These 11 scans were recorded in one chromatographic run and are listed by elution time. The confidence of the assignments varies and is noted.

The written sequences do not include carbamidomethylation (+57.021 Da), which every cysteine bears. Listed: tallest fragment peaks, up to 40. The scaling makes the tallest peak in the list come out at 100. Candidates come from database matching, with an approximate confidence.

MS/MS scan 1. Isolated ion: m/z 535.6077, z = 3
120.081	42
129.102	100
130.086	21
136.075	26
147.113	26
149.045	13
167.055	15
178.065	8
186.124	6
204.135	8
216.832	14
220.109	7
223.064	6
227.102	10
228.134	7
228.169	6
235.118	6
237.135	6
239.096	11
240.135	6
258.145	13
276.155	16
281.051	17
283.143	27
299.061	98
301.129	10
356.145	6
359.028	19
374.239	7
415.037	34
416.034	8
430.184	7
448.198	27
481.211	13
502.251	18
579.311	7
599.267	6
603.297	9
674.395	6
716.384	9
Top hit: FYHPEKEDGKLNK
Conf.: 0.80
Explained peaks:
mz,ion
129.102,y1-H2O
120.081,F immonium
283.143,a2
448.198,b3
147.113,y1
136.075,Y immonium
130.086,y1-NH3
430.184,b3-H2O
374.239,y3
579.311,y10++
599.267,int PEKED

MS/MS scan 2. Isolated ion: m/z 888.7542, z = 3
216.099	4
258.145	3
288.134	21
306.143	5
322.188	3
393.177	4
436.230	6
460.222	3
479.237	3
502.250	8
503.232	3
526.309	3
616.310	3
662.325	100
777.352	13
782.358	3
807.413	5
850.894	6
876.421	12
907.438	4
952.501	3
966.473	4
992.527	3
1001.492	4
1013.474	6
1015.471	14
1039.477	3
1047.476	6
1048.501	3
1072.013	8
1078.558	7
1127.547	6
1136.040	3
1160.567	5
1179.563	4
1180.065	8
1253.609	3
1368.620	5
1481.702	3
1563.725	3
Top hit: unidentified

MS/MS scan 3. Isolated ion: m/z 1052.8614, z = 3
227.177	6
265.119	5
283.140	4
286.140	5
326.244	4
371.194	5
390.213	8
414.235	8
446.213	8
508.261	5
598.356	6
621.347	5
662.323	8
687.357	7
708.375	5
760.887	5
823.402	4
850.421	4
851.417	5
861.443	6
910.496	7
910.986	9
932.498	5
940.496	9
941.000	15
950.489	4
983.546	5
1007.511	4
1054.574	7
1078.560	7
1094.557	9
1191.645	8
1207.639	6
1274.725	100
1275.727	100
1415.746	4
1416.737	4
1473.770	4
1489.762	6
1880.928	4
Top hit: KVADALTNAVAHVDDM(ox)PNALSALSDLHAH(ox)K
Conf.: 0.35
Explained peaks:
mz,ion
1094.557,y10
414.235,b4
1191.645,b12
1054.574,b11
1489.762,y14
1207.639,y11
598.356,b6
983.546,b10
508.261,y4
621.347,y5
760.887,b15++
1007.511,y9
283.140,y2-NH3
823.402,y7

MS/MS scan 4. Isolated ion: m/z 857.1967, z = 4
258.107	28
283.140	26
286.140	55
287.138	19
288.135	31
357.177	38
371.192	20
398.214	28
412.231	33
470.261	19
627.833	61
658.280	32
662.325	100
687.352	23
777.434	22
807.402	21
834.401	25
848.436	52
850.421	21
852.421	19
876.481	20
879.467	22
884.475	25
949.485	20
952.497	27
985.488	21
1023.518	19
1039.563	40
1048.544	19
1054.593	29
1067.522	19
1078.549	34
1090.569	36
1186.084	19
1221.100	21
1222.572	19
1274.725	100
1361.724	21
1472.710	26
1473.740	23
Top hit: no reliable match

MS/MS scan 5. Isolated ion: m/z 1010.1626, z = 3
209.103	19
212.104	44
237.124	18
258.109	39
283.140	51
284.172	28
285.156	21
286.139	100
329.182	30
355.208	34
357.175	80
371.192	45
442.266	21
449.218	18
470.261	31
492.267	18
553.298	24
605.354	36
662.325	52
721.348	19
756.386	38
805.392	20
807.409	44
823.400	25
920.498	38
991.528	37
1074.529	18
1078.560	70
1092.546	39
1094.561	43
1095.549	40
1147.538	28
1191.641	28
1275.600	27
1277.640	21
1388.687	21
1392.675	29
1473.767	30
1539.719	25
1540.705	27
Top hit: no peptide assigned

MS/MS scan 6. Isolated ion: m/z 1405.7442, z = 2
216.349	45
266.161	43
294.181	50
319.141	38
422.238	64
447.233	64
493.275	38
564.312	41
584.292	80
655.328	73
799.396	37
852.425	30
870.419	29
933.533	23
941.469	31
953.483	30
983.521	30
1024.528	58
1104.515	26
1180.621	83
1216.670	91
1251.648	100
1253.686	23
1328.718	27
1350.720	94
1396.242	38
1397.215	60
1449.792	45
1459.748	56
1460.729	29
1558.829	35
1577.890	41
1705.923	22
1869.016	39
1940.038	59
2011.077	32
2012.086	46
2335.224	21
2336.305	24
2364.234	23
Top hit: EFTPPVQAAYQKVVAGVANALAHKYH at M+1
Conf.: 0.99
Protein match: Hemoglobin subunit beta (HBB, P68871)
Residues: 122-147
Explained peaks:
mz,ion
1251.648,y12
1350.720,y13
1216.670,y23++
1180.621,y11
584.292,y4
655.328,y5
422.238,int PPVQ
447.233,y3
1940.038,y18
1024.528,y9
1459.748,b13
294.181,int PPV
2012.086,y19 iso1
1449.792,y14
266.161,int HK
564.312,int PPVQAA
1577.890,y15
1869.016,y17
493.275,int PPVQA
319.141,y2
1396.242,p-H2O++
799.396,b7
1558.829,b14
2011.077,y19
941.469,b9
852.425,b8-H2O
953.483,y8
870.419,b8
1104.515,b10
1705.923,y16
2335.224,y22

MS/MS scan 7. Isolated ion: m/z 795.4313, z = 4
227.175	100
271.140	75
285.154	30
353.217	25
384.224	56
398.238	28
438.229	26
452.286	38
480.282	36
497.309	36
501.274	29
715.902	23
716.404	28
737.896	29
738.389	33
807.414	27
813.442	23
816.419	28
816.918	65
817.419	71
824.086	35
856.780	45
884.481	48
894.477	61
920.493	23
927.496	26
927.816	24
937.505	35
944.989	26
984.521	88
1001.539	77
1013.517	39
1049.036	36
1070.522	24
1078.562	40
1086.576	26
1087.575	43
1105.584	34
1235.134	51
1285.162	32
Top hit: unidentified

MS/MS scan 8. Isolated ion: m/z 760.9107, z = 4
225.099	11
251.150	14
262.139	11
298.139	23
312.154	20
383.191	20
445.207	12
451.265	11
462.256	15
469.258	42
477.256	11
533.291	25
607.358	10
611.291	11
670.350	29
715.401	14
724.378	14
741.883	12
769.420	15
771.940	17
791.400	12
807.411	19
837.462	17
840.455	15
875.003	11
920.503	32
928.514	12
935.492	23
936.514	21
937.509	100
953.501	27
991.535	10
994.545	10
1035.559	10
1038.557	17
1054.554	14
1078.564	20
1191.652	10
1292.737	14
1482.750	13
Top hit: LLSHCLLVTLAAH(ox)LPAEFTPAVHASLDK
Conf.: 0.55
Could also be: LLSHCLLVTLAAHLP(ox)AEFTPAVHASLDK [0.05]
Too few site-determining ions to place the modification firmly.
Explained peaks (top candidate):
mz,ion
937.509,y9
469.258,y9++
670.350,y6
533.291,y5
298.139,int PAE
1038.557,y10
837.462,b7
840.455,y8
462.256,y4
769.420,y7
1292.737,b12
724.378,b6
1482.750,y14
928.514,b17++
741.883,y14++
445.207,int PAEF
225.099,int SH
262.139,y2
611.291,b5
451.265,b4

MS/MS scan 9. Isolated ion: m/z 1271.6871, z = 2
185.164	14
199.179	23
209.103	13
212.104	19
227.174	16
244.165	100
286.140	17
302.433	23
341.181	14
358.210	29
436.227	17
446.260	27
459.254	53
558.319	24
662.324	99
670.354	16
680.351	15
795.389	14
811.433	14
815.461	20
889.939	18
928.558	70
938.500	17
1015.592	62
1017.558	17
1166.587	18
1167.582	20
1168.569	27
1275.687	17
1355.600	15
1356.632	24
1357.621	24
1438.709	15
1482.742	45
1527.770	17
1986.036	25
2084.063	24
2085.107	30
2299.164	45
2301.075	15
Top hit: unknown

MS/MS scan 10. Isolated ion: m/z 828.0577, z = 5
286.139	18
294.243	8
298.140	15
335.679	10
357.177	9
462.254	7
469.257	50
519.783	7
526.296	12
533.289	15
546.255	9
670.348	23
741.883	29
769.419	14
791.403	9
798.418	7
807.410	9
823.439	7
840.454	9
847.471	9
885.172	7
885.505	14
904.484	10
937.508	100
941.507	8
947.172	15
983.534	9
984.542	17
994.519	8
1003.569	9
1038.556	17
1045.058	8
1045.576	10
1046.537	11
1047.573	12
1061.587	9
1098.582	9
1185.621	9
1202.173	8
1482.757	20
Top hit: (carb)-LRVDPVNFKLLSHCLLVTLAAHLPAEFTPAVHASLDK
Conf.: 0.20
Could also be: LRVDPVNFK(carb)LLSHCLLVTLAAHLPAEFTPAVHASLDK [0.10]
Too few site-determining ions to place the modification firmly.
Explained peaks (top candidate):
mz,ion
937.508,y9
469.257,y9++
741.883,y14++
670.348,y6
1482.757,y14
1038.556,y10
984.542,b8
533.289,y5
298.140,int PAE
769.419,y7
885.505,b23+++
904.484,y25+++
335.679,y6++
546.255,int PAEFT
840.454,y8
1185.621,y11
1045.058,y20++
994.519,y19++
519.783,y10++
462.254,y4
798.418,y15++
823.439,y8-NH3

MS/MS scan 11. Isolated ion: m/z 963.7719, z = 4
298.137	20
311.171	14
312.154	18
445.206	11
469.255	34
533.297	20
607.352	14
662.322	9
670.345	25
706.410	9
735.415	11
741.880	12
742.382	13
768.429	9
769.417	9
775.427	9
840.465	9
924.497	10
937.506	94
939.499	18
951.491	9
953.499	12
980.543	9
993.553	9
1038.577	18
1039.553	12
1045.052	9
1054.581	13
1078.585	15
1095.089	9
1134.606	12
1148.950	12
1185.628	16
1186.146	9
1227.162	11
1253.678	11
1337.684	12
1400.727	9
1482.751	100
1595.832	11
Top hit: VDPVNFK(fo)LLSHCLLVTLAAHLPAEFTPAVHASLDK
Conf.: 0.15
Could also be: VDPVNFKLLS(fo)HCLLVTLAAHLPAEFTPAVHASLDK [0.15]; (fo)-VDPVNFKLLSHCLLVTLAAHLPAEFTPAVHASLDK [0.10]
Too few site-determining ions to place the modification firmly.
Explained peaks (top candidate):
mz,ion
1482.751,y14
937.506,y9
469.255,y9++
670.345,y6
533.297,y5
298.137,int PAE
312.154,b3
1185.628,y11
311.171,int PVN
742.382,y14++ iso1
1054.581,b9
741.880,y14++
445.206,int PAEF
1595.832,y15
924.497,b8-NH3
980.543,b17-H2O++
769.417,y7
1045.052,y20++
840.465,y8

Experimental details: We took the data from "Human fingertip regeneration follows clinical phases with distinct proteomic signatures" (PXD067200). The sample comes from Homo sapiens. Experimental condition: material: wound fluid; clinical group: fingertip amputation wound; treatment: silicone finger cap. Proteins were subjected to digestion with trypsin. The mass spectrometer was Q Exactive HF.